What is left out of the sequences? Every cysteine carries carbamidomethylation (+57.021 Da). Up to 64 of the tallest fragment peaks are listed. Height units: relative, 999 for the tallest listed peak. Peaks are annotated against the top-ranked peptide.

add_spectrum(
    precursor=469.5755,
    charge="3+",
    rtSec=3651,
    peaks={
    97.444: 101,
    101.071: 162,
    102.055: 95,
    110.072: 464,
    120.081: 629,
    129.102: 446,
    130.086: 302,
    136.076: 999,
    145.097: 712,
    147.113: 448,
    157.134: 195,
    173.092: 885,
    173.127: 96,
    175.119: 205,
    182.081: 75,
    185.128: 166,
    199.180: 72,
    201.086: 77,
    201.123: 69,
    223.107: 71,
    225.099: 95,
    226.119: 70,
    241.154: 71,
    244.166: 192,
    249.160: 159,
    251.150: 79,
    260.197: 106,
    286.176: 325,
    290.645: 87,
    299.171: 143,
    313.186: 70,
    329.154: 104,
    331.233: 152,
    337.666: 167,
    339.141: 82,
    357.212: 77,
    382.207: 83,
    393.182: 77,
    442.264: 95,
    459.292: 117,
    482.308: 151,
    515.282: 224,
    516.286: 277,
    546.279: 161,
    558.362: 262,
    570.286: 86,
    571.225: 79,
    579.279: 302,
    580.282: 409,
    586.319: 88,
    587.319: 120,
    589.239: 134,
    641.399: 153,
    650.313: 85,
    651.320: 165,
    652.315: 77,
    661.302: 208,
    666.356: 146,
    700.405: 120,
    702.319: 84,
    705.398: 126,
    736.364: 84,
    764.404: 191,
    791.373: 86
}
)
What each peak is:
| m/z | ion |
|---|---|
| 101.071 | Imm-Q |
| 110.072 | Imm-H |
| 129.102 | y1-H2O+ |
| 130.086 | y1-NH3+ |
| 136.076 | Imm-Y |
| 147.113 | y1+ |
| 223.107 | a2+ |
| 260.197 | y2+ |
| 299.171 | VQA internal |
| 313.186 | QAI internal |
| 331.233 | y3+ |
| 339.141 | SHN internal |
| 442.264 | y4-NH3+ |
| 459.292 | y4+ |
| 558.362 | y5+ |
| 571.225 | b5-H2O+ |
| 589.239 | b5+ |
| 641.399 | y6-CH4SO+ |
| 702.319 | b6+ |
| 705.398 | y6+ |
Likeliest peptide: YSHNSLM(ox)VQAIK
Estimated probability: 0.99
Other candidates: n/a
Modifications: oxidation on M7 | Share of listed intensity explained: 36% | Bonds covered: 7 of 11 | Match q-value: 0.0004 | Source protein: WD repeat-containing protein 7 (Wdr7, Q920I9) | Organism: Mus musculus

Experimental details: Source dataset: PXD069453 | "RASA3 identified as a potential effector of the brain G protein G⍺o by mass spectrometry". Species of origin: Mus musculus. Sample conditions: material: whole brain lysate immunoprecipitate; treatment: anti-Gαo IP, GDP; dose: 100 µM nucleotide; extract: gel plug in-gel tryptic digest. The protease used was trypsin. The fragmentation method was HCD, and the measurements were made on Q Exactive Plus.